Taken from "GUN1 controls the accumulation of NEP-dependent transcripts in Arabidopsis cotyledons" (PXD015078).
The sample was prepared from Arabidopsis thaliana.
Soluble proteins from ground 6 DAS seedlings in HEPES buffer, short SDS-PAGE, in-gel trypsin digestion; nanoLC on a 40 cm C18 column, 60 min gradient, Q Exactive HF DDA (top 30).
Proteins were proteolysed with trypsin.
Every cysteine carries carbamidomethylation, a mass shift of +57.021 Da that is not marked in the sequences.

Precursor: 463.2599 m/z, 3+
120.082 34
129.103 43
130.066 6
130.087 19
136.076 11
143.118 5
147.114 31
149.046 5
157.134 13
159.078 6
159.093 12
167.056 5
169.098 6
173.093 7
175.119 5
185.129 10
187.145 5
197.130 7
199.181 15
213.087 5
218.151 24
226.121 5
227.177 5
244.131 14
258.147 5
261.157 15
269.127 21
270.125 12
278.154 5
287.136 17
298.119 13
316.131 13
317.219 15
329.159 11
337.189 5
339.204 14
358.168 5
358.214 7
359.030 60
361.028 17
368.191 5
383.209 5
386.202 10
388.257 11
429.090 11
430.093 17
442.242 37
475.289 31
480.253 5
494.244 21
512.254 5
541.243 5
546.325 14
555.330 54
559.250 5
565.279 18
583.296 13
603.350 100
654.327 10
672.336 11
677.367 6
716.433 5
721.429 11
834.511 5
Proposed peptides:
  EWITAALGASAVAK 99%
Modified residues: none; Chemical formula: C63H102N16O19; Calculated mass: 1386.7507 Da; Precursor error: +5.1 ppm; Intensity explained: 43%; Backbone bonds with an ion: 9 of 13; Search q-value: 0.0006; Precursor neutral mass: 1386.758 Da; Order not fixed by the main ion series: E1-W2, I3-A6
Peak annotations: y1-H2O (129.103) | y1-NH3 (130.087) | y1 (147.114) | immonium W (159.093) | y2 (218.151) | int. TAA-H2O (226.121) | int. TAA (244.131) | int. SAV (258.147) | int. GASA (287.136) | b2-H2O (298.119) | b2 (316.131) | y3 (317.219) | y4 (388.257) | y5 (475.289) | b4-H2O (512.254) | y6 (546.325) | b5-H2O (583.296) | y7 (603.350) | b6-H2O (654.327) | b6 (672.336) | y8 (716.433)